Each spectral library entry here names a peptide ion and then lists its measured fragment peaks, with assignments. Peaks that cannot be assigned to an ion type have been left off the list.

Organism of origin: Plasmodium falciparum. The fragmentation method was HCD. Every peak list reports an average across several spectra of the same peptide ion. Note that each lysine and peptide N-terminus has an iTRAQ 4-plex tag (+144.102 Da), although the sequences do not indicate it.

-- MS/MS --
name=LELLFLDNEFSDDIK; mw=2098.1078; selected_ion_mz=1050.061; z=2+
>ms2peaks
145.109	22% [cleaved tag],
216.099	4% [int. NE-CO],
230.200	4% [a_1],
244.094	9% [int. NE],
258.195	15% [b_1],
291.216	74% [y_1],
387.238	42% [b_2],
404.301	66% [y_2],
472.327	21% [a_3],
500.323	100% [b_3],
519.328	24% [y_3],
585.409	12% [a_4],
613.407	47% [b_4],
634.358	5% [y_4],
721.386	12% [y_5],
760.474	18% [b_5],
868.455	11% [y_6],
1111.542	14% [y_8],
1226.564	9% [y_9],
1339.655	7% [y_10],
1486.722	8% [y_11]
Probability correct: 99%

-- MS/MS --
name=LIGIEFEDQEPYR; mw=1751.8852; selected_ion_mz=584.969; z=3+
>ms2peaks
136.076	29% [Imm-Y],
145.108	19% [cleaved tag],
175.119	46% [y_1],
218.122	9% [y_3++],
230.198	10% [a_1],
244.093	13% [int. DQ],
249.124	16% [int. EF-CO],
258.194	22% [b_1],
277.119	16% [int. EF],
338.184	12% [y_2],
371.278	16% [b_2],
418.209	23% [y_3-NH3],
428.300	86% [b_3],
435.235	100% [y_3],
513.390	24% [a_4],
541.384	59% [b_4],
546.269	8% [y_4-H2O],
564.279	33% [y_4],
670.427	98% [b_5],
675.310	27% [y_5-NH3],
692.337	47% [y_5],
807.365	51% [y_6],
817.497	15% [b_6],
918.394	13% [y_7-H2O],
936.408	20% [y_7],
1083.475	10% [y_8]
Probability correct: 99%

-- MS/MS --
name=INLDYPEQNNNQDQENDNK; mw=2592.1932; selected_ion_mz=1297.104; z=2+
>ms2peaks
101.071	3% [Imm-Q],
136.076	6% [Imm-Y],
145.108	21% [cleaved tag],
200.140	4% [int. NL-CO],
202.083	3% [int. ND-CO],
216.099	3% [int. QD-CO],
227.104	2% [int. PE],
228.135	7% [int. NL],
229.094	10% [int. NN],
230.078	6% [int. ND],
230.199	6% [a_1],
240.099	4% [int. EQ-H2O],
244.094	4% [int. QD],
258.109	1% [int. EQ],
258.194	10% [b_1],
291.216	29% [y_1],
343.139	2% [int. NNN],
343.162	2% [int. NLD],
355.164	3% [int. PEQ],
372.238	21% [b_2],
388.232	6% [y_2-NH3],
405.259	33% [y_2],
457.328	14% [a_3],
485.322	17% [b_3],
503.261	8% [y_3-NH3],
520.286	9% [y_3],
600.350	100% [b_4],
617.307	2% [y_4-NH3],
634.330	9% [y_4],
635.325	4% [y_4 isotope],
735.417	10% [a_5],
763.421	20% [b_5],
874.406	9% [y_6-NH3],
891.433	10% [y_6],
1006.455	5% [y_7],
1117.488	3% [y_8-NH3]
Probability correct: 99%

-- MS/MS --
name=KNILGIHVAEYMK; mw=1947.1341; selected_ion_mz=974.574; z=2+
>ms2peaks
110.071	11% [Imm-H],
136.076	7% [Imm-Y],
145.109	18% [cleaved tag],
237.135	3% [int. HV],
274.188	5% [y_1-NH3],
291.215	100% [y_1],
308.172	3% [int. GIH],
417.307	5% [b_1],
422.255	46% [y_2],
531.349	52% [b_2],
532.845	20% [b_7++],
582.377	14% [b_8++],
585.318	55% [y_3],
616.438	45% [a_3],
617.898	13% [b_9++],
644.433	62% [b_3],
682.418	21% [b_10++],
696.351	5% [y_4-H2O],
714.361	20% [y_4],
729.523	8% [a_4],
757.517	34% [b_4],
785.398	42% [y_5],
814.539	36% [b_5],
884.469	19% [y_6],
899.631	9% [a_6],
927.622	29% [b_6],
966.064	5% [precursor-NH3++],
1021.523	20% [y_7],
1064.687	10% [b_7]
Probability correct: 99%